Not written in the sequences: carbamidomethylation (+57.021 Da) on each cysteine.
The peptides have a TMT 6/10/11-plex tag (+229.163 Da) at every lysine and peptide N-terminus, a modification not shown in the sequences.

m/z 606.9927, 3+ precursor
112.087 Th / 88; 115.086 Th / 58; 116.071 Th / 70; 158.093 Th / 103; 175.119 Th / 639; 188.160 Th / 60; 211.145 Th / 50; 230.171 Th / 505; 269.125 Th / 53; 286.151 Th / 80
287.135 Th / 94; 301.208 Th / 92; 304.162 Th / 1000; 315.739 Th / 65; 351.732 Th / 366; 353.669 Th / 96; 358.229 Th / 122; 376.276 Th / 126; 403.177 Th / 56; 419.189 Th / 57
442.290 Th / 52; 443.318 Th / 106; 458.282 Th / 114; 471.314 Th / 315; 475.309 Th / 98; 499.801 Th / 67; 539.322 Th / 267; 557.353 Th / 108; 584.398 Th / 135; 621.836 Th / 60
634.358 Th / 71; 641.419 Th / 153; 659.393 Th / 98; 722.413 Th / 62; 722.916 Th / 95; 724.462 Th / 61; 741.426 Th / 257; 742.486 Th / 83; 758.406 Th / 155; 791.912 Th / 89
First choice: AGLLGTLEEMRDER
Estimated probability: 99%
Competing matches: n/a
Modified residues: only the fixed ones
Explained intensity: 62%
Cleavages seen: 9 of 13
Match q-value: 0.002
Source protein: Myosin-3 (Myh3, P13541)
Position in protein: 768-781
Protein's organism: Mus musculus
Measured neutral mass: 1817.956 Da
Assigned peaks:
imm. R-NH3: 112.087
y_1-NH3+: 158.093
y_1+: 175.119
intact tag: 230.171
y_2-H2O+: 286.151
y_2-NH3+: 287.135
b_1+: 301.208
y_2+: 304.162
y_5++: 353.669
b_2+: 358.229
MRD internal: 403.177
y_3+: 419.189
a_3+: 443.318
b_3+: 471.314
b_4+: 584.398
b_5+: 641.419
b_6-H2O+: 724.462
b_12++: 758.406

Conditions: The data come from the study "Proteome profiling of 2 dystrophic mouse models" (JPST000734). Species: Mus musculus. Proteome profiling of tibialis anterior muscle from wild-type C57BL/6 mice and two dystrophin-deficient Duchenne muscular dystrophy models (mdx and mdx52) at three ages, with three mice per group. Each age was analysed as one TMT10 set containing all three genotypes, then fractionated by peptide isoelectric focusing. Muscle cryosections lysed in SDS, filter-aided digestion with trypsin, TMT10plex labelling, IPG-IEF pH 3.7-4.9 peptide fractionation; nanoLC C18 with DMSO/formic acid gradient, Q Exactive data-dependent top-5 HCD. The sample: strain: C57BL/6 background; material: tibialis anterior muscle; health: mixed: healthy and Duchenne muscular dystrophy models; multiplexed genotypes: wild type, mdx, mdx52 (3 mice each); fraction: IEF fraction 43. Digestion: trypsin. Instrument: Q Exactive (fragmentation by HCD).